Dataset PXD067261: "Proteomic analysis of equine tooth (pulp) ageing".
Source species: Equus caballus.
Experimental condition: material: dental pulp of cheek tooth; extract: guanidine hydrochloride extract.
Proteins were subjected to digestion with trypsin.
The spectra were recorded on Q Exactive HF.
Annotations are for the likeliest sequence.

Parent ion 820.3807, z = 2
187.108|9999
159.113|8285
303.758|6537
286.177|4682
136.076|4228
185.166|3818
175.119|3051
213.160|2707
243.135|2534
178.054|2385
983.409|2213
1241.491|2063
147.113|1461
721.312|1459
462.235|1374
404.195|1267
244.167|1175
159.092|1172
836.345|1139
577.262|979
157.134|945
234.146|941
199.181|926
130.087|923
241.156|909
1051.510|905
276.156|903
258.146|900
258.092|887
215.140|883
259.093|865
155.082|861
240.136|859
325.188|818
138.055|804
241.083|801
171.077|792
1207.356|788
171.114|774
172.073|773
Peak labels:
- y1 +K, 147.11
- y2 +E, 276.16
- y3 +W, 462.24
- y4 +D, 577.26
- y6 +GS, 721.31
- y7 +N[Deamidated], 836.35
- y8 +F, 983.41
- y10 +EE, 1241.49
- b2 +SV, 187.11
- b3 +V, 286.18
- y1-NH3, 130.09
- y2-H2O, 258.15
- a2, 159.11
- int(VI-CO), 185.17
- int(VI), 213.16
- int(IE-CO), 215.14
- int(EE-H2O), 241.08
- int(IE), 243.14
- int(EE), 259.09
- Imm-W, 159.09
Rank 1: SVVIEEFN[Deamidated]GSDWEK
Confidence in the match: confident
Calculated mass: 1638.7413 Da
Intensity explained: 62%
Source protein: Centromere protein V (CENPV, F7A4S7)
Residues: 261-274
Residues the ladder does not order: S1-V2, G9-S10